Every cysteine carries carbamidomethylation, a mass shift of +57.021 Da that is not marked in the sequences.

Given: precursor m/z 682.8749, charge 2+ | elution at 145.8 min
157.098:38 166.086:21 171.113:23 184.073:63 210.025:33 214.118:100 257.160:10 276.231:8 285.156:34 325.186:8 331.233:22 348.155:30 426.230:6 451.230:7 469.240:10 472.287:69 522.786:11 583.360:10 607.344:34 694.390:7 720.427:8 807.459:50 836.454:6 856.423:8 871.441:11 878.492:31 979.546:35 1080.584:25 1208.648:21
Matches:
* (carb)-LGATTASIFEALK | 0.90
Calculated monoisotopic mass: 1363.7347 Da
Error: +0.4 ppm
Explained intensity: 61%
Matched peaks: y3 (331.233); y5 (607.344); y6 (720.427); y7 (807.459); y8 (878.492); y9 (979.546); y10 (1080.584); y12 (1208.648); b1 (157.098); b2 (214.118); b3 (285.156); b5-H2O (469.240); a3 (257.160); internal FEA (348.155)

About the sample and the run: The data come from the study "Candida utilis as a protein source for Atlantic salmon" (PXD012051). The sample analysed here came from Salmo salar. The sample: material: blood plasma. The peptides come from proteins digested with trypsin. Data were collected on Q Exactive.